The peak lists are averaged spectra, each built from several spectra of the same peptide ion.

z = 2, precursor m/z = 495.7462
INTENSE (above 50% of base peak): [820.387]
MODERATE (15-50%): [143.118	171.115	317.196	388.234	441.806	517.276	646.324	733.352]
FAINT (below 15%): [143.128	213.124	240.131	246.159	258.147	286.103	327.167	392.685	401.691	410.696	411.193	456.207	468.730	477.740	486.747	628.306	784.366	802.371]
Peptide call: GLSSEEAAAR
Confidence: 0.99
Mods: none; Molecular formula: C39H67N13O17; Explained intensity: 89%; Cleavages seen: 7 of 9
Peak assignments:
- 143.12: a2
- 171.12: b2
- 246.16: y2
- 258.15: b3
- 317.20: y3
- 327.17: b4-H2O
- 388.23: y4
- 401.69: y8-H2O²⁺
- 410.70: y8²⁺
- 411.19: y8²⁺ 13C
- 456.21: b5-H2O
- 486.75: parent-H2O²⁺
- 517.28: y5
- 628.31: y6-H2O
- 646.32: y6
- 733.35: y7
- 802.37: y8-H2O
- 820.39: y8

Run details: Taxonomy: Zea mays. The fragmentation method was CID.